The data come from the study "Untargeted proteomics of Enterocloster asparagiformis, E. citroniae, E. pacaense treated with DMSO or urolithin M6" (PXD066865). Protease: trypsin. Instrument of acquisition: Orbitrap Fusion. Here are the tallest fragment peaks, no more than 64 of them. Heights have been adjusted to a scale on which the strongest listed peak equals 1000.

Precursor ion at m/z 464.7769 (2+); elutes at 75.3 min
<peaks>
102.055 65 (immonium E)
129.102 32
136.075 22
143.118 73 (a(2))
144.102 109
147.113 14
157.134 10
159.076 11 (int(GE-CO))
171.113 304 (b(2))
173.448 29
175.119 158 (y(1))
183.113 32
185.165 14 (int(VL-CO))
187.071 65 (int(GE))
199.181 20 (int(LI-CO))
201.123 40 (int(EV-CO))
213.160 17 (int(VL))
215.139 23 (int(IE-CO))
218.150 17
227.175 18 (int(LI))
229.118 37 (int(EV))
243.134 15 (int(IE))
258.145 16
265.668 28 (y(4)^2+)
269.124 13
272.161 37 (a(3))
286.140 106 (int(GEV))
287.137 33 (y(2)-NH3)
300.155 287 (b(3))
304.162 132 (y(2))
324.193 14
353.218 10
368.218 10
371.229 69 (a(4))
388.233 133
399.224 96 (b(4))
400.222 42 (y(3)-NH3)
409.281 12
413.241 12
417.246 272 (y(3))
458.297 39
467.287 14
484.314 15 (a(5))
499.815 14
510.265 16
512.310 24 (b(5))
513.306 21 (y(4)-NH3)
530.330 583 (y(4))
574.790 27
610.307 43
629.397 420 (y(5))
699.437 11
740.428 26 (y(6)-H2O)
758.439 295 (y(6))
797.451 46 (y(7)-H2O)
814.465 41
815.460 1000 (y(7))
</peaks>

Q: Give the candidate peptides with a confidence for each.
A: {"IGEVLIER": "99%"}

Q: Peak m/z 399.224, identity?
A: m/z 399.224, ion b(4), the first 4 residues (IGEV), charge 1+.

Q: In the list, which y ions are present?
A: y1, y2, y3, y4, y5, y6 and y7.

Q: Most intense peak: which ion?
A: What appears at m/z 815.460 is y(7), namely the last 7 residues (GEVLIER), charge 1+.

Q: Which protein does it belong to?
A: Iron-only hydrogenase maturation rSAM protein HydG (hydG, C0D3S4, [Clostridium] asparagiforme), residues 435 to 442.